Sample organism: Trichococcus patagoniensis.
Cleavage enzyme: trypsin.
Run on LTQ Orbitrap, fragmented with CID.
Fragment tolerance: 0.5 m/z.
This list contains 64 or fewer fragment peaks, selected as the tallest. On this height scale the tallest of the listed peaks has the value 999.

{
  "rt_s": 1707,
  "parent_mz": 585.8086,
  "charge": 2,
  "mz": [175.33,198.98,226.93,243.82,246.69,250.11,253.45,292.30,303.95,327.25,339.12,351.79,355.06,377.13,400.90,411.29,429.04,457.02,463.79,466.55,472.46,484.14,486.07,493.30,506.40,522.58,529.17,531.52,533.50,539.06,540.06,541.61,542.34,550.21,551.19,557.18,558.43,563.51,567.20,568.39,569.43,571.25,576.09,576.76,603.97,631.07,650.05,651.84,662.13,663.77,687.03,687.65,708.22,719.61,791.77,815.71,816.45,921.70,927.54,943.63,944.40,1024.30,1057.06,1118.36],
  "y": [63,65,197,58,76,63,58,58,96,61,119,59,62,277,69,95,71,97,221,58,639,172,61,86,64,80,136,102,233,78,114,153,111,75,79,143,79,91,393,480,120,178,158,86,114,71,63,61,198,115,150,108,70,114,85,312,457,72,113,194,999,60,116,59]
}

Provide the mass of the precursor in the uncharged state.
Applying (m/z − 1.00728) × 2 yields 1169.603 Da.

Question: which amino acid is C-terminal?
K (lysine).

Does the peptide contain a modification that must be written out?
No, none.

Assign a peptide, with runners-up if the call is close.
LLQEFYTEK (0.99)

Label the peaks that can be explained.
a2 = 198.98; b2 = 226.93; a3 = 327.25; b3 = 355.06; y3 = 377.13; y7++ = 472.46; b4 = 484.14; y8++ = 529.17; y4 = 540.06; precursor-H2O++ = 576.76; b5 = 631.07; y5 = 687.03; y6 = 816.45; y7 = 944.40; b8 = 1024.30

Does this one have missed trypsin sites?
Zero.